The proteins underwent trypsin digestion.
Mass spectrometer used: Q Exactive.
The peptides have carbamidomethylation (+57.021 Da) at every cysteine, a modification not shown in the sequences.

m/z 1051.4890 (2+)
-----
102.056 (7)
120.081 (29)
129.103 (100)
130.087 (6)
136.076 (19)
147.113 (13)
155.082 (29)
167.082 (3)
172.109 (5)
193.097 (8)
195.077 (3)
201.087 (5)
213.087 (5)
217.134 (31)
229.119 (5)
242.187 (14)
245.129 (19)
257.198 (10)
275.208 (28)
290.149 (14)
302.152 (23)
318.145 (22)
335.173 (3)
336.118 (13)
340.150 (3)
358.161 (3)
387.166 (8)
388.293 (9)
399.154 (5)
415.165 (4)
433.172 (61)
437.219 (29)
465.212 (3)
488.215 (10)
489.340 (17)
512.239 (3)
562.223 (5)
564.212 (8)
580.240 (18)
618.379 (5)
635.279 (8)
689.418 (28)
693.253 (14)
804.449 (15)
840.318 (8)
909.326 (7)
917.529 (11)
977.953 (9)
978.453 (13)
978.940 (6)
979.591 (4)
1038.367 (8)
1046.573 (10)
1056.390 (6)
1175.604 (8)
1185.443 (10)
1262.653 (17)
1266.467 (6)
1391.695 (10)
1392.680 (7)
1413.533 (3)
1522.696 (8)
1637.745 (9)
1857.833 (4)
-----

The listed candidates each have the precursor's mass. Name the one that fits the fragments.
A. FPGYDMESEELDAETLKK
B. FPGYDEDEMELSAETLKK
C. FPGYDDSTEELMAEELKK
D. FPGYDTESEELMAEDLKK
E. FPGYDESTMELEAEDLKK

Answer: A

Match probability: 0.99
Annotated peaks: 102.056 imm. E | 120.081 imm. F | 129.103 y1-H2O+ | 130.087 y1-NH3+ | 136.076 imm. Y | 147.113 y1+ | 155.082 PG internal | 201.087 AE internal | 217.134 a2+ | 229.119 LD internal | 242.187 LK internal | 245.129 b2+ | 257.198 y2-H2O+ | 275.208 y2+ | 302.152 b3+ | 318.145 PGY internal | 336.118 GYD internal | 340.150 ELD-H2O internal | 358.161 ELD internal | 388.293 y3+ | 433.172 PGYD internal | 437.219 a4+ | 465.212 b4+ | 489.340 y4+ | 562.223 b5-H2O+ | 564.212 PGYDM internal | 580.240 b5+ | 618.379 y5+ | 689.418 y6+ | 693.253 PGYDME internal | 804.449 y7+ | 840.318 b7+ | 917.529 y8+ | 977.953 y17++ | 978.453 y17++ iso1 | 1046.573 y9+ | 1056.390 b9+ | 1175.604 y10+ | 1185.443 b10+ | 1262.653 y11+ | 1391.695 y12+ | 1413.533 b12+ | 1637.745 y14+ | 1857.833 y16+